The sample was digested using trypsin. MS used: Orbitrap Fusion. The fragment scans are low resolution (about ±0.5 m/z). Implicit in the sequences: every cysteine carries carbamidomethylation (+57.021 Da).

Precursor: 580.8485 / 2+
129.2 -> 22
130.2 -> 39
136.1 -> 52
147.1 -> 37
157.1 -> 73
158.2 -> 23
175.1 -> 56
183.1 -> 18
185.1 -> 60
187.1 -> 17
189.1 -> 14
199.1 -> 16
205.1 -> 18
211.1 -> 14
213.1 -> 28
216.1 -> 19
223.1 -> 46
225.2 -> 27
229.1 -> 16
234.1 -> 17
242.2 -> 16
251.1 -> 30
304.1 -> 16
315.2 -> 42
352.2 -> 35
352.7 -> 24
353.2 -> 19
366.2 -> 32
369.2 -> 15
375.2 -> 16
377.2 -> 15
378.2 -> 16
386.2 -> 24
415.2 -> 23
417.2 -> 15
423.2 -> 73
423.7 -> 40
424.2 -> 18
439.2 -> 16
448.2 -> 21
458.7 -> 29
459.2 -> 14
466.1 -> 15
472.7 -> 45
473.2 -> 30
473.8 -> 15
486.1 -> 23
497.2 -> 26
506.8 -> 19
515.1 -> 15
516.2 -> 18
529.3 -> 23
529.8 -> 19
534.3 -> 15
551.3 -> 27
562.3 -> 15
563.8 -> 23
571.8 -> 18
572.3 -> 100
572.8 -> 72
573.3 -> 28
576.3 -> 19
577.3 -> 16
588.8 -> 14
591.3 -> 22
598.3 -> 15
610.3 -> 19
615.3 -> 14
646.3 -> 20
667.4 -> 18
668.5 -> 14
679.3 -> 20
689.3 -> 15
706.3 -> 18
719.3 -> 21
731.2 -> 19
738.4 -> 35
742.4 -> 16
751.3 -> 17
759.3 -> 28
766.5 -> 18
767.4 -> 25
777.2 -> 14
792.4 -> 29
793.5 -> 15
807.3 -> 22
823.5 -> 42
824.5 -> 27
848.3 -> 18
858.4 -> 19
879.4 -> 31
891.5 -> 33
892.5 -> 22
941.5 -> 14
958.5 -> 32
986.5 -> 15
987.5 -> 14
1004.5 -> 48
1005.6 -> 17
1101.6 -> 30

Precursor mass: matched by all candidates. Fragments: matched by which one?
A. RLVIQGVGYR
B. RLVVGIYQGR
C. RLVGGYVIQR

A
In terms of matched b and y ions, the counts are 12 for A, 6 for B and 10 for C.

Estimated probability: 0.99
Fragment annotation: 136.1: imm(Y) | 157.1: y1-H2O | 175.1: y1 | 242.2: a2 | 352.2: b3-NH3 | 369.2: b3 | 377.2: y3-H2O | 534.3: y5-NH3 | 551.3: y5 | 572.3: prec-H2O 2+ | 572.8: prec-NH3 2+ | 667.4: b6 | 679.3: y6 | 766.5: b7 | 792.4: y7 | 793.5: y7 isotope | 823.5: b8 | 824.5: b8 isotope | 891.5: y8 | 892.5: y8 isotope | 986.5: b9 | 1004.5: y9 | 1005.6: y9 isotope